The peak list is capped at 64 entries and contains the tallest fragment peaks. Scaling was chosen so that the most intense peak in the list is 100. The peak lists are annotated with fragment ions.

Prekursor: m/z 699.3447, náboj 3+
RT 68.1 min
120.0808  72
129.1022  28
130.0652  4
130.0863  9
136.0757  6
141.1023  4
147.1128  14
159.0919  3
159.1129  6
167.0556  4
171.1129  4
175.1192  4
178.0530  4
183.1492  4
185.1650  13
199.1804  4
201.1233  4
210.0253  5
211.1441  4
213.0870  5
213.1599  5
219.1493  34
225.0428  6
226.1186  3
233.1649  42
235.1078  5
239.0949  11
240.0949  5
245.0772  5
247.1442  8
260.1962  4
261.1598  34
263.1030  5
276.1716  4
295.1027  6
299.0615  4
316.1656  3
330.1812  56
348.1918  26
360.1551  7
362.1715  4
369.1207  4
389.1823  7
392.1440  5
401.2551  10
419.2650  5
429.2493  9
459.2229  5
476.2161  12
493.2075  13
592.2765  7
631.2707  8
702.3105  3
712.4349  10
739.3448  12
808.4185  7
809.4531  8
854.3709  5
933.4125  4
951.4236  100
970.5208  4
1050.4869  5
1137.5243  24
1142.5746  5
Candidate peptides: unknown

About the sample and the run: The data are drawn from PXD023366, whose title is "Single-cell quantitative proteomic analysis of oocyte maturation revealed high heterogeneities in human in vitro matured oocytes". Sample species: Homo sapiens. Conditions of this sample: material: oocyte (single cell); time: germinal vesicle stage; treatment: none (immature). The digest was prepared with trypsin. MS instrument: Q Exactive HF | fragmentation: HCD.